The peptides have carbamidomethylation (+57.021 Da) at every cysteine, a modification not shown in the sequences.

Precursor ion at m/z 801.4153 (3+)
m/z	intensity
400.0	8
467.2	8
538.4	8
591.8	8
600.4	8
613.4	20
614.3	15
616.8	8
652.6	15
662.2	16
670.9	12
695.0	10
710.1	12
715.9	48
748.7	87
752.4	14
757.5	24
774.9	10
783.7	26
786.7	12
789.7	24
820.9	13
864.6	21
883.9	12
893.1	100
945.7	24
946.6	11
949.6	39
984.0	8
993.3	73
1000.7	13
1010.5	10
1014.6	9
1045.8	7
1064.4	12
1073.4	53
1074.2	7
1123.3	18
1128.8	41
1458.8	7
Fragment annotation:
- b6-H2O+, 600.4
- y6+, 613.4
- y12++, 616.8
- b14-H2O++, 670.9
- y14++, 695.0
- y21+++, 715.9
- y22+++, 748.7
- y15++, 752.4
- y16++, 820.9
- y17++, 864.6
- y18-H2O++, 883.9
- y18++, 893.1
- y9+, 945.7
- y9+ isotope, 946.6
- y19++, 949.6
- y20-H2O++, 984.0
- y20++, 993.3
- b20++, 1000.7
- b10+, 1014.6
- y21++, 1073.4
- b23++, 1128.8
Proposed peptide: GTVCSLGSHDGVGMVFGKPIAGKK
Conf.: 99%
Alternative assignments: none
Modified residues: only the fixed ones
Precursor error: -0.2 ppm
Backbone bonds with an ion: 14 of 23
Stretches of unproven order: G1-T2, G11-V12, G13-V15, F16-K18, P19-I20, A21-K23

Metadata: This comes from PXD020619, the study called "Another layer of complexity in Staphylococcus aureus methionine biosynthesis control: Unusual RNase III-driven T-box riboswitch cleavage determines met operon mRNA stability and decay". The sample was prepared from Staphylococcus aureus subsp. aureus str. Newman. Conditions of this sample: strain: Newman; material: cells; medium: chemically defined medium without methionine; treatment: methionine addition after methionine deprivation; dose: 10 mM methionine. Enzyme used for proteolysis: trypsin. Fragments were measured at unit resolution, so match them within 0.5 m/z.